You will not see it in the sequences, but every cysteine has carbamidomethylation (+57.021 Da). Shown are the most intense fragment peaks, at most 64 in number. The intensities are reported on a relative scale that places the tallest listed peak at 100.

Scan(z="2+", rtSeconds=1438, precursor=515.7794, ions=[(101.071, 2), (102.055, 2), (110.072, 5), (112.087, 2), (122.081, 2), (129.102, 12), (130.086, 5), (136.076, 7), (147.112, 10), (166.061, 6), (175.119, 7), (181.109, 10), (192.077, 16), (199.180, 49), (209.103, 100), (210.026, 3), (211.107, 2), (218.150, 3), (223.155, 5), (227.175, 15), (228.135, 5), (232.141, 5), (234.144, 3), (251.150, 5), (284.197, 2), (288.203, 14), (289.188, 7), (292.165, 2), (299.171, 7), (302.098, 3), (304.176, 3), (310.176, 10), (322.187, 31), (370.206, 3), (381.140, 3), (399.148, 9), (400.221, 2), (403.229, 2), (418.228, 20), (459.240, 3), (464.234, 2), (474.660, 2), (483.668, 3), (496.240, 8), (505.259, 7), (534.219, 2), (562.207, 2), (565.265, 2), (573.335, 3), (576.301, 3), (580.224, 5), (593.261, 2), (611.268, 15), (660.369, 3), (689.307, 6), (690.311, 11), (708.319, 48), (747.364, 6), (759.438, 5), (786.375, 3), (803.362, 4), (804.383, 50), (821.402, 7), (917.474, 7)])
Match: LLGGNASPSSK, 99%
Share of listed intensity explained: 33%
Bond coverage: 8 of 10
Precursor neutral mass: 1029.544 Da
Cleavage: one end was not made by the enzyme
Marked peaks:
129.102  y1-H2O
130.086  y1-NH3
147.112  y1
199.180  a2
227.175  b2
228.135  LGG internal
234.144  y2
284.197  b3
400.221  y4-H2O
418.228  y4
459.240  y10(2+)
505.259  y5
576.301  y6
747.364  y8
786.375  y9-H2O
804.383  y9
917.474  y10

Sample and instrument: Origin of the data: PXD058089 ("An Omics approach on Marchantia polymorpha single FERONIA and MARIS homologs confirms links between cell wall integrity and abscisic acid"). Sample origin: Marchantia polymorpha. Digestion of the proteins employed trypsin. Precursors were fragmented using HCD; instrument: Q Exactive Plus.